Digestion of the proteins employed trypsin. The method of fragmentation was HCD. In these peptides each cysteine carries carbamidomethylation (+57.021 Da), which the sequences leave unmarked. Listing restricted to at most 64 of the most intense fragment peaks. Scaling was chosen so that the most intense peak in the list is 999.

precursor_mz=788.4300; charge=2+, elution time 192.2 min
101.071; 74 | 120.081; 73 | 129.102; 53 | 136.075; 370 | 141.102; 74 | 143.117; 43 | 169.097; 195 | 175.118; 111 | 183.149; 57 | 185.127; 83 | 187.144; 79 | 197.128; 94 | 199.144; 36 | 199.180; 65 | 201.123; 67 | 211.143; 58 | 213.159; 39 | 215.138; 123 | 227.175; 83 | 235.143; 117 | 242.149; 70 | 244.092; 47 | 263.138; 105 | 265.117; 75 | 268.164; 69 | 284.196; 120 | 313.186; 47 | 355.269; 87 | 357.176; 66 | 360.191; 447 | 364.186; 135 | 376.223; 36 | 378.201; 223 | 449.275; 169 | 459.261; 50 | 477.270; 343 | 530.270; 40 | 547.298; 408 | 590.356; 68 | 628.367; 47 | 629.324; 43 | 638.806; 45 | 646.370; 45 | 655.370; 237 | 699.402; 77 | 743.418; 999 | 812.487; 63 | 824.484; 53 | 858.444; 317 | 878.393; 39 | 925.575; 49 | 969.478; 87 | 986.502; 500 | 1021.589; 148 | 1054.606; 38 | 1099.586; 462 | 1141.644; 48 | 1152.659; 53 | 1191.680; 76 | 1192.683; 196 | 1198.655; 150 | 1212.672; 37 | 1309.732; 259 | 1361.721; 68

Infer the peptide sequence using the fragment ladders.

Converting the precursor at m/z 788.4300 (2+) to neutral mass gives 1574.845 Da.

y ladder, starting at 19.018 for water plus a proton, read from the C-terminus:
y1 175.118: +156.100 = R
y? 547.298: +372.180 = a stretch that the mass alone does not identify
y? 646.370: +99.072 = V
y? 743.418: +97.048 = P
y? 858.444: +115.026 = D
y? 986.502: +128.058 = Q
y? 1099.586: +113.084 = L/I
y? 1198.655: +99.069 = V
y? 1361.721: +163.066 = Y
From the final y ion to the full peptide (MH+): 214.13 = maybe L/I + T; order not shown

The b series is read from the N-terminus and starts from a proton (1.007):
b2 215.138: +214.131 = maybe L/I + T; order not shown
b3 378.201: +163.063 = Y
b4 477.270: +99.069 = V
b5 590.356: +113.086 = L/I

From these steps alone: <214.131>YVLQDPV<372.180>R. Any L could be I.

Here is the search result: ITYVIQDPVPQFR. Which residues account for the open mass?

IT weighs 214.132, for the gap of 214.131.
PQF weighs 372.180, for the gap of 372.180.
Whole peptide: calculated 1574.846 Da, measured 1574.845.

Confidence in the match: very strong
Peak identities: {"y(1)": 175.118, "y(4)": 547.298, "y(5)": 646.370, "y(6)": 743.418, "y(7)": 858.444, "y(8)": 986.502, "y(9)": 1099.586, "y(10)": 1198.655, "y(11)": 1361.721, "b(2)": 215.138, "b(3)": 378.201, "b(4)": 477.270, "b(5)": 590.356, "y(4)-17": 530.270, "y(8)-17": 969.478, "b(2)-18": 197.128, "b(3)-18": 360.191, "b(4)-18": 459.261, "a(2)": 187.144, "a(4)": 449.275, "int(VI)": 213.159, "int(YV-28)": 235.143, "int(IQ)": 242.149, "int(QD)": 244.092, "int(YV)": 263.138, "int(TY)": 265.117, "int(IQD)": 357.176, "int(TYV)": 364.186, "int(YVI)": 376.223, "Q immonium": 101.071, "F immonium": 120.081, "Y immonium": 136.075}